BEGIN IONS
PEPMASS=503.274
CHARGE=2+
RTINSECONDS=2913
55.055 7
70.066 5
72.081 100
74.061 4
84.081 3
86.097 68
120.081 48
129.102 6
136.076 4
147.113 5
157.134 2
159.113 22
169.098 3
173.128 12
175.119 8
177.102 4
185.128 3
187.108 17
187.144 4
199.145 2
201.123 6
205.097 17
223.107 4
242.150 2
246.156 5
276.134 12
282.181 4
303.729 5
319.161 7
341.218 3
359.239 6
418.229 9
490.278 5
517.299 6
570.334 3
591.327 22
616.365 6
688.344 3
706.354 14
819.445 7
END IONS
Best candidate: VSLDTMLAR
Estimated probability: 99%
Modifications: none
Calculated mass: 1004.5325 Da
Intensity explained: 65%
Bond coverage: 7 of 8
Protein match: Deoxyadenosine/deoxycytidine kinase (Dck) (FTRO_0080260, A0A3F3H149)
Measured neutral mass: 1004.533 Da
Residues the ladder does not order: V1-S2
Fragment annotation: V immonium at 72.08, T immonium at 74.06, L/I immonium at 86.10, int LA-CO at 157.13, a2 at 159.11, b2-H2O at 169.10, int SL-CO at 173.13, y1 at 175.12, int LA at 185.13, b2 at 187.11, int SL at 201.12, y2 at 246.16, b3-H2O at 282.18, y3 at 359.24, y4 at 490.28, y5 at 591.33, y6-H2O at 688.34, y6 at 706.35, y7 at 819.45
Looks chimeric with: FGALVVVGDK, charge 2, m/z 502.79; its peaks: y1 at 147.11, b2 at 205.10, b3 at 276.13, y3 at 319.16, y4 at 418.23, y5 at 517.30, y6 at 616.37

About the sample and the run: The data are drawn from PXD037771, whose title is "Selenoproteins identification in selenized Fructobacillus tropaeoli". Derived from Fructobacillus tropaeoli. Proteins were subjected to digestion with trypsin. Fragmentation was carried out by HCD, with Q Exactive HF as the instrument.